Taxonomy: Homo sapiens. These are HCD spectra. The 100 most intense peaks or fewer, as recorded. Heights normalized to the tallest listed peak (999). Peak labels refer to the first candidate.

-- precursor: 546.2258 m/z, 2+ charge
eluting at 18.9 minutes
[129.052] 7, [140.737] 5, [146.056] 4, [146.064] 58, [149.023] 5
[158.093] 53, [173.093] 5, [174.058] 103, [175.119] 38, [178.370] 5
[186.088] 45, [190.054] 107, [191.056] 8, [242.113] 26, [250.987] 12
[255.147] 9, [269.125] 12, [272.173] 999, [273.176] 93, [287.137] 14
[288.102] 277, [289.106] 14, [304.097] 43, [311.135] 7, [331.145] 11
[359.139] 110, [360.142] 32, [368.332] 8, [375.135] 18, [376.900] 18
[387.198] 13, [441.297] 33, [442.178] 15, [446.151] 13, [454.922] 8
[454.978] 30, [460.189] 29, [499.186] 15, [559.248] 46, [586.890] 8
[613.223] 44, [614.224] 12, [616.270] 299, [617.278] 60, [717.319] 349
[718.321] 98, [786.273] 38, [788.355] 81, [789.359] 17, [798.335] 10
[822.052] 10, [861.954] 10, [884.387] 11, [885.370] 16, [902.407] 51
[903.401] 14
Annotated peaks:
ion	m/z
y1	175.12
y2	272.17
y3	387.20
y5	559.25
y6	616.27
y7	717.32
y8	788.36
y9	902.41
b1	190.05
b2	304.10
b3	375.14
y1-NH3	158.09
y2-NH3	255.15
y9-H2O	884.39
y9-NH3	885.37
b3-CH4SO	311.14
int(AT)	173.09
int(NA)	186.09
int(NAT-H2O)	269.13
int(NAT)	287.14
b1 13C	191.06
y2 13C	273.18
y6 13C	617.28
y7 13C	718.32
y8 13C	789.36
Putative IDs: {"[+42.0106]-M[+15.9949]NATGGDDPR": "99%"}
PTMs: acetylation on the N-terminus and oxidation on M1
Calculated monoisotopic mass: 1090.4349 Da
Mass error: +1.9 ppm
Share of listed intensity explained: 72%
Bond coverage: 8 of 9
Protein: E3 ubiquitin-protein ligase parkin (PRKN, O60260)
Location: 80-89
Order not shown by the fragments: G6-D7